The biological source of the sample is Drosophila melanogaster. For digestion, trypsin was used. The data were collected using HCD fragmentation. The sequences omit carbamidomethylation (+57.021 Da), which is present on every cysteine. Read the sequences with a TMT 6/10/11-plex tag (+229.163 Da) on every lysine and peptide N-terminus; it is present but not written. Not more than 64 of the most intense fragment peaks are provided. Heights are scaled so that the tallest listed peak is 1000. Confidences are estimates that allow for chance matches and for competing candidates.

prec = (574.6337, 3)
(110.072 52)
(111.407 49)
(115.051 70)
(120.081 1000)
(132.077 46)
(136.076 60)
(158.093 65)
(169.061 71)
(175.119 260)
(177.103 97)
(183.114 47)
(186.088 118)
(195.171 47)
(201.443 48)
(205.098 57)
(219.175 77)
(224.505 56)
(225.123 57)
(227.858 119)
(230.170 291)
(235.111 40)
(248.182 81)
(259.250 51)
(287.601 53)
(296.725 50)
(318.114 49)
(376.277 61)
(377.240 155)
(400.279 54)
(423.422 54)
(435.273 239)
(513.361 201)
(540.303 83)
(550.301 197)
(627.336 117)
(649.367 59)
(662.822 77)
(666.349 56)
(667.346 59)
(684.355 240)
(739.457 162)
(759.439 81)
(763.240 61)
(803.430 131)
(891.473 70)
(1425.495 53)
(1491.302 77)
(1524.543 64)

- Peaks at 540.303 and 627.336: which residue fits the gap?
  The spacing of 87.033 matches serine (S), whose residue mass is 87.032.

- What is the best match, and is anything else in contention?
  FYSGFGGQVDFIR
Assignment confidence: 99%
Not ruled out: none found

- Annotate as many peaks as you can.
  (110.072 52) ?
(111.407 49) ?
(115.051 70) GG internal
(120.081 1000) imm(F)
(132.077 46) ?
(136.076 60) imm(Y)
(158.093 65) y1-NH3
(169.061 71) ?
(175.119 260) y1
(177.103 97) GF-CO internal
(183.114 47) ?
(186.088 118) GQ internal
(195.171 47) ?
(201.443 48) ?
(205.098 57) GF internal
(219.175 77) ?
(224.505 56) ?
(225.123 57) ?
(227.858 119) ?
(230.170 291) cleaved tag
(235.111 40) ?
(248.182 81) ?
(259.250 51) ?
(287.601 53) ?
(296.725 50) ?
(318.114 49) ?
(376.277 61) ?
(377.240 155) b1
(400.279 54) ?
(423.422 54) ?
(435.273 239) y3
(513.361 201) ?
(540.303 83) b2
(550.301 197) y4
(627.336 117) b3
(649.367 59) y5
(662.822 77) ?
(666.349 56) b4-H2O
(667.346 59) ?
(684.355 240) b4
(739.457 162) ?
(759.439 81) ?
(763.240 61) ?
(803.430 131) ?
(891.473 70) y8
(1425.495 53) ?
(1491.302 77) ?
(1524.543 64) ?